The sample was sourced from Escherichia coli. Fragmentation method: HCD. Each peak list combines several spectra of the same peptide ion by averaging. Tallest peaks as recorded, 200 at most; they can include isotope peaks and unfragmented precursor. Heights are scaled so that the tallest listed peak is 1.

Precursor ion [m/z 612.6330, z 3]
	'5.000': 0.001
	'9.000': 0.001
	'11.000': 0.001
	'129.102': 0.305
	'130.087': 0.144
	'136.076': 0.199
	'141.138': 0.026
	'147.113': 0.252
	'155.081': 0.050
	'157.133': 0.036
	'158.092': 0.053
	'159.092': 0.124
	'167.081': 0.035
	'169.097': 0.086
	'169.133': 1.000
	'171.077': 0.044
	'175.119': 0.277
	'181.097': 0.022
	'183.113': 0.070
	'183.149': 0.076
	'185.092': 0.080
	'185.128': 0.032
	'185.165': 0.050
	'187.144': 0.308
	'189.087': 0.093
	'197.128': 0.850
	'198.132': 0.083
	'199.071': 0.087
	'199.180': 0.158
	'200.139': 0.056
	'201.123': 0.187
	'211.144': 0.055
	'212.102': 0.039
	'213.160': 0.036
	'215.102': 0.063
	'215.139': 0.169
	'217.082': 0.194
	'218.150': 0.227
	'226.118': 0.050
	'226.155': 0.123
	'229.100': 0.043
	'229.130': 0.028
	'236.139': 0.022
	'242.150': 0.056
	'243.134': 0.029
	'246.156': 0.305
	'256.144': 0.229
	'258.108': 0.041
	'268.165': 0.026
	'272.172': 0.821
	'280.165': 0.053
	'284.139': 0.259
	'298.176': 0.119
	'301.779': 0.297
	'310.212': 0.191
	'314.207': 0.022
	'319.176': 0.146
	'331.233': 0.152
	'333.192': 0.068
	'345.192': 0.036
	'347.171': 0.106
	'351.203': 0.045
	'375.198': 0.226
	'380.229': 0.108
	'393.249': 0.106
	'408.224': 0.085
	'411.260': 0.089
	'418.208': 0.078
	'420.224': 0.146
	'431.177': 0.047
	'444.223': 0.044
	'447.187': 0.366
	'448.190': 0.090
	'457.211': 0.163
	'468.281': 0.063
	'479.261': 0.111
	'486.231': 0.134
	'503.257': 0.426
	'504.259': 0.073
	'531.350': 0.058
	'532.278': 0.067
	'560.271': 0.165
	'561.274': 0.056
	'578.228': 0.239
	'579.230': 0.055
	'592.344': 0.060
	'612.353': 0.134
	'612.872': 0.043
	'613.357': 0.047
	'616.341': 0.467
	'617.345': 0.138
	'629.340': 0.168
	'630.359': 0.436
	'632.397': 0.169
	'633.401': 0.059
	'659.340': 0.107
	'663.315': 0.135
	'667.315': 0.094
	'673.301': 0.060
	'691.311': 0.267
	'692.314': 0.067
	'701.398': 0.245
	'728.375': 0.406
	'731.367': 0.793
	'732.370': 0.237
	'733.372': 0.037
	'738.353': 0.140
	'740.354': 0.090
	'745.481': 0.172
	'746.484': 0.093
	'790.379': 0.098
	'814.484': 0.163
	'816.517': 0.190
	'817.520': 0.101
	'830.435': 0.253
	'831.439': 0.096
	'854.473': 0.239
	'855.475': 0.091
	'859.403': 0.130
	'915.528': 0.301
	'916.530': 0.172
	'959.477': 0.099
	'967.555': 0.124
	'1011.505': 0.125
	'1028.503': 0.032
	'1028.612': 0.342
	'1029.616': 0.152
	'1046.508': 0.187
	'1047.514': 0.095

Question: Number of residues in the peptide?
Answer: A total of 16 residues.

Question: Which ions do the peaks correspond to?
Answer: [(175.119, "y(1) +R"), (246.156, "y(2) +A"), (375.198, "y(3) +E"), (503.257, "y(4) +Q"), (616.341, "y(5) +L"), (731.367, "y(6) +D"), (830.435, "y(7) +V"), (959.477, "y(8) +E"), (1046.508, "y(9) +S"), (229.100, "b(2) +MP"), (578.228, "b(5) +SFD"), (691.311, "b(6) +I"), (790.379, "b(7) +V"), (158.092, "y(1)-NH3"), (229.130, "y(2)-NH3"), (486.231, "y(4)-NH3"), (1028.503, "y(9)-H2O"), (673.301, "b(6)-H2O"), (859.403, "b(8)-H2O"), (663.315, "a(6)"), (431.177, "int(SEVD)"), (447.187, "int(PSFD)"), (560.271, "int(PSFDI)"), (659.340, "int(PSFDIV)"), (448.190, "int(PSFD) M+1"), (504.259, "y(4) M+1"), (561.274, "int(PSFDI) M+1"), (579.230, "b(5) M+1"), (617.345, "y(5) M+1"), (692.314, "b(6) M+1"), (732.370, "y(6) M+1"), (733.372, "y(6) M+2"), (831.439, "y(7) M+1"), (1047.514, "y(9) M+1")]

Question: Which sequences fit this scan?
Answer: MPSFDIVSEVDLQEAR
Match probability: 99%

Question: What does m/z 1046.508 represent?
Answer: That peak, m/z 1046.508, is y(9): the last 9 residues (SEVDLQEAR), charge 1+.

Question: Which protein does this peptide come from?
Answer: Nucleotide-binding protein YajQ (yajQ, P0A8E7), residues 1 to 16.

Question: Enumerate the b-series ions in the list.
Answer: b2, b5, b6 and b7.